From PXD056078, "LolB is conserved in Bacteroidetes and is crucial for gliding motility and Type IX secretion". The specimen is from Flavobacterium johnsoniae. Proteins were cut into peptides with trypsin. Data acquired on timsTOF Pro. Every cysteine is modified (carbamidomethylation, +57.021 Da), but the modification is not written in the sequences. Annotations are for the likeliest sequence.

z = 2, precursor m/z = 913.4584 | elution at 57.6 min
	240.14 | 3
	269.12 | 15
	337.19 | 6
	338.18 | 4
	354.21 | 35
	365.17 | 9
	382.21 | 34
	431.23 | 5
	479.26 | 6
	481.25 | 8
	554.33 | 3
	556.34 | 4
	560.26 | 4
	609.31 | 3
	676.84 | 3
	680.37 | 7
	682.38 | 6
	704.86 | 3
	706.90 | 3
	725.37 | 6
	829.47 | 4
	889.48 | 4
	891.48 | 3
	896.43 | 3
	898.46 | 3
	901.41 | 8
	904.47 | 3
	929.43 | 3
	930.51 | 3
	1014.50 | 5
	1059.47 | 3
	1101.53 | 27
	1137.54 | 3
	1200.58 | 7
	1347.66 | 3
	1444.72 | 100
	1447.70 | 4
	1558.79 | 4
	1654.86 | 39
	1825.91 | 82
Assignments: 269.12 -> b3; 338.18 -> y2; 354.21 -> a4; 365.17 -> b4-NH3; 382.21 -> b4; 431.23 -> internal PFVS; 479.26 -> b5; 554.33 -> internal PLPFV; 609.31 -> b6-NH3; 901.41 -> y7; 904.47 -> p-H2O++; 1014.50 -> y8; 1101.53 -> y9; 1200.58 -> y10; 1347.66 -> y11; 1444.72 -> y12; 1654.86 -> y14; 1825.91 -> p
Leading candidate: GNPLPFVSIFEEGTYR
How sure: near certain, 99%
Elemental formula: C85H124N20O25 | Theoretical neutral mass: 1824.9046 Da | Mass error: -1.3 ppm | Share of listed intensity explained: 81% | Bond coverage: 9 of 15 | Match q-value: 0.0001 | Protein: CarboxypepD_reg-like domain-containing protein (SAMN05444388_103111, A0A1M5KKC6) | Protein's organism: Flavobacterium johnsoniae | Order taken from the database: G1-N2, F10-T14, Y15-R16